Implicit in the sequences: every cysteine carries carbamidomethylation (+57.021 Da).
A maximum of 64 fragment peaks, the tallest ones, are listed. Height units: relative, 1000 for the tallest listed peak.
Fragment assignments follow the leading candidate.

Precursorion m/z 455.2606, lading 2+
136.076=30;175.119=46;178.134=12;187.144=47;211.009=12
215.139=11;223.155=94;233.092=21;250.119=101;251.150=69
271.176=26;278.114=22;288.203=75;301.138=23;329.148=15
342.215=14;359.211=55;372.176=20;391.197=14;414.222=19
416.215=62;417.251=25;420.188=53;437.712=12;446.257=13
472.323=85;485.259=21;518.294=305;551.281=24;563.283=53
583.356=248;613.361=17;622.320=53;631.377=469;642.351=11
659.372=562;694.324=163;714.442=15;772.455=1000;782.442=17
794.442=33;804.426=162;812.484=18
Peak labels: 175.119 is y1 | 288.203 is y2 | 659.372 is y5 | 772.455 is y6 | 251.150 is b2 | 622.320 is b5 | 271.176 is y2-NH3 | 642.351 is y5-NH3 | 223.155 is a2 | 446.257 is precursor-H2O++ | 372.176 is internal-LQ(deam)E | 485.259 is internal-LLQ(deam)E
Hits:
- HLLQ(deam)ELR (0.50)
- HLIQ(deam)ELR (0.50)
Neutral mass: 908.507 Da

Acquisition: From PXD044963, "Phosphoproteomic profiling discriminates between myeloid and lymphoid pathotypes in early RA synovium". The sample analysed here came from Homo sapiens. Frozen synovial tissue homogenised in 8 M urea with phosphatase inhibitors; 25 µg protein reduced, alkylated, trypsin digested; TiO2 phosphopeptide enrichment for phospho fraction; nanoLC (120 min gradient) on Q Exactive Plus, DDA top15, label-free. The sample: material: synovial tissue biopsy; clinical group: rheumatoid arthritis, lymphoid pathotype; treatment: none (treatment-naive); extract: total proteome. Cleaved with trypsin.